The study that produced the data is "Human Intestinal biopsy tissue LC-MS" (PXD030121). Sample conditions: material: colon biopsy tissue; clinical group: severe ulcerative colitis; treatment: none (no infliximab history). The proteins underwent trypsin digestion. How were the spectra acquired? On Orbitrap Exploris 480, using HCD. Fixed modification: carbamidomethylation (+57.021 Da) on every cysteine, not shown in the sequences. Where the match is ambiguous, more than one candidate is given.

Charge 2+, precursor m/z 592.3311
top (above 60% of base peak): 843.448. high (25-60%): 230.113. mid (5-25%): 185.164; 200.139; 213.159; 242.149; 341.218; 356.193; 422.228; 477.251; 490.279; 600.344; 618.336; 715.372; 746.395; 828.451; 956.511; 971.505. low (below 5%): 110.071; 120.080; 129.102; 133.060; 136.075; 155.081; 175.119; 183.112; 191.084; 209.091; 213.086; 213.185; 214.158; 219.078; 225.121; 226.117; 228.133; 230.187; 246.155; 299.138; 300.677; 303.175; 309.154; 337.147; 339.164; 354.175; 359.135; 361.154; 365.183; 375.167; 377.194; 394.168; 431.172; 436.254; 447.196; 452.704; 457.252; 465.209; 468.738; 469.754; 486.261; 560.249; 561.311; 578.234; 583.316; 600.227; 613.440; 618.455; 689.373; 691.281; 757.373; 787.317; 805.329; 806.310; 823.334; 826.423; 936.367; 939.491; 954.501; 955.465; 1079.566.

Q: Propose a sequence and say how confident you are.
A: VLQPGAGAIMAR
Confidence in the match: 99%
Alternative assignments: none close

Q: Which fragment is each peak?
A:
mz,ion
155.081,int(PG)
175.119,y1
185.164,a2
213.159,b2
226.117,int(QP)
242.149,int(LQ)
246.155,y2
341.218,b3
354.175,int(QPGA)
365.183,y8-NH3²⁺
377.194,y3
422.228,y9²⁺
486.261,y10²⁺
490.279,y4
561.311,y5
618.336,y6
689.373,y7
746.395,y8
826.423,y9-NH3
843.448,y9
971.505,y10